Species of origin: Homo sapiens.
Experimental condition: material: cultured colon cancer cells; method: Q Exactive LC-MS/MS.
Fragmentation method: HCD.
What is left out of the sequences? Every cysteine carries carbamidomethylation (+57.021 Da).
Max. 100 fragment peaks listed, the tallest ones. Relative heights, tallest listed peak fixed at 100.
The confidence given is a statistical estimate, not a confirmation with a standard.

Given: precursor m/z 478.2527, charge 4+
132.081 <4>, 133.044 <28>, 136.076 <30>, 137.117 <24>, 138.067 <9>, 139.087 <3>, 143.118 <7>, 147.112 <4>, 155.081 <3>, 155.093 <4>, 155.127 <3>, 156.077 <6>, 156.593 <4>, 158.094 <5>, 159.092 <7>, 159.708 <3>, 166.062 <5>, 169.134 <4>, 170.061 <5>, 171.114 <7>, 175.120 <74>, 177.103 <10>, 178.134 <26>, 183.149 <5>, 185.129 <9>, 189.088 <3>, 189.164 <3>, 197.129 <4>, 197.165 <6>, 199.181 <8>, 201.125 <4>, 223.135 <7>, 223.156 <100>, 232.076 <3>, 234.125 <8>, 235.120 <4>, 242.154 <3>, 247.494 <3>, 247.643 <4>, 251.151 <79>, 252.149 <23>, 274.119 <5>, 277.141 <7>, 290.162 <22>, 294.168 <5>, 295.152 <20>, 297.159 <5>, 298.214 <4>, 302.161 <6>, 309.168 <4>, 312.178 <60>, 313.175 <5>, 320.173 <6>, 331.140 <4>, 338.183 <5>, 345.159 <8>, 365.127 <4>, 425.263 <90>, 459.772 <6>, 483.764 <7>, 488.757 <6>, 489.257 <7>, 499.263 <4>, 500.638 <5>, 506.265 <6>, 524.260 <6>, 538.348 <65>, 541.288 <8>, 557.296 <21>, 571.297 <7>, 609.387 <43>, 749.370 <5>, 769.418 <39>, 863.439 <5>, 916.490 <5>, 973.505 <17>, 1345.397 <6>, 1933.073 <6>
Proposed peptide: HISWKDGLGFCALIHR, probability 99%
Formula: C87H132N26O21S
Theoretical neutral mass: 1908.9781 Da
Cleavages seen: 11 of 15
Observed mass: 1908.982 Da
Assigned peaks: 223.16 a2, 425.26 y3, 251.15 b2, 175.12 y1, 538.35 y4, 312.18 y2, 609.39 y5, 769.42 y6, 133.04 C(cam) immonium, 295.15 y2-NH3, 973.51 y8, 185.13 int. AL, 345.16 int. CAL, 143.12 int. GL-CO, 489.26 b9-H2O^2 13C, 159.09 W immonium, 571.30 b10^2, 171.11 int. GL, 488.76 b9-H2O^2, 320.17 b3-H2O, 524.26 b4, 916.49 y7, 338.18 b3, 749.37 b6-H2O, 294.17 y2-H2O, 274.12 int. SW, 158.09 y1-NH3, 365.13 int. GFC, 156.59 y2^2, 298.21 int. ALI, 201.13 int. IS, 232.08 int. CA